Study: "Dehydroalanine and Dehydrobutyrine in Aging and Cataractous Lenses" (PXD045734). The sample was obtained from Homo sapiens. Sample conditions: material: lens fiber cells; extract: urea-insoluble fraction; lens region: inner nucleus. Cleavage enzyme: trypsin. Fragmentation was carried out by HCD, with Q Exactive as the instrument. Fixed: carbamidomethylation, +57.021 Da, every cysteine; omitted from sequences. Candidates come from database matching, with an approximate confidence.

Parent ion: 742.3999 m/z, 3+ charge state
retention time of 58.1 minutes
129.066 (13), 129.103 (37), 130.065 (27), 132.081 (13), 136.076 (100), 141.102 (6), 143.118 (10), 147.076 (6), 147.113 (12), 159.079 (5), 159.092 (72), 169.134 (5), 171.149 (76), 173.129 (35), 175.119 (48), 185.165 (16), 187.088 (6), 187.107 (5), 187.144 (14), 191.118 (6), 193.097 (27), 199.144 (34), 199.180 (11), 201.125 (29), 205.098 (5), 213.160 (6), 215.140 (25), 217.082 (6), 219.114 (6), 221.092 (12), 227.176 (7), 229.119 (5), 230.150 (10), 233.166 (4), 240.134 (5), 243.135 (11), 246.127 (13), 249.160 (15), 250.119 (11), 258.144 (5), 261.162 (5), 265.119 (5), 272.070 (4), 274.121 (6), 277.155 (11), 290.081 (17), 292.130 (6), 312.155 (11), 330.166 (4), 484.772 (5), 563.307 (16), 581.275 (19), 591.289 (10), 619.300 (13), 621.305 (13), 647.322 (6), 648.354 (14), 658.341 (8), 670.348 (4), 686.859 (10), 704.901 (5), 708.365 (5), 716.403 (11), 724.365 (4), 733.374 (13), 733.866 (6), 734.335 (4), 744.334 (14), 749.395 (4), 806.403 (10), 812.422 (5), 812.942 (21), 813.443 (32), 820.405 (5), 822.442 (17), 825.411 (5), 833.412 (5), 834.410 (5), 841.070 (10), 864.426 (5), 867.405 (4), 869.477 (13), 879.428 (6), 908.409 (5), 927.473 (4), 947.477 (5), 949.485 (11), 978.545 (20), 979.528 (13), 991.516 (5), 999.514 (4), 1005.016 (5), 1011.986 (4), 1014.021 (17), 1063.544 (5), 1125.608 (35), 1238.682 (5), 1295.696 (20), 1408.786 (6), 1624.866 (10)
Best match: VVQ[Deamidated]CISELGIFGVYVRQEK
ID confidence: 0.75
Alternatives: VVQCISELGIFGVYVRQEK isolated at M+1 [0.25]
The extra dalton could be deamidation or an isotope peak.
Protein match: Glutathione synthetase (GSS, P48637)
Species: Homo sapiens
Precursor neutral mass: 2224.178 Da
Explained peaks (first sequence): {"136.08": "Y immonium", "171.15": "a2", "129.10": "y1-H2O", "1125.61": "y9", "199.14": "b2", "813.44": "y14++ M+1", "812.94": "y14++", "978.55": "y8", "1295.70": "y11", "822.44": "y6", "1014.02": "y17++", "563.31": "y9++", "648.35": "y11++", "869.48": "y15++", "147.11": "y1", "949.49": "y16++", "312.16": "internal ISE-H2O", "1624.87": "y14", "1408.79": "y12", "704.90": "y12++", "258.14": "y2-H2O", "1238.68": "y10", "1005.02": "y17-H2O++", "1063.54": "y18++", "330.17": "internal ISE"}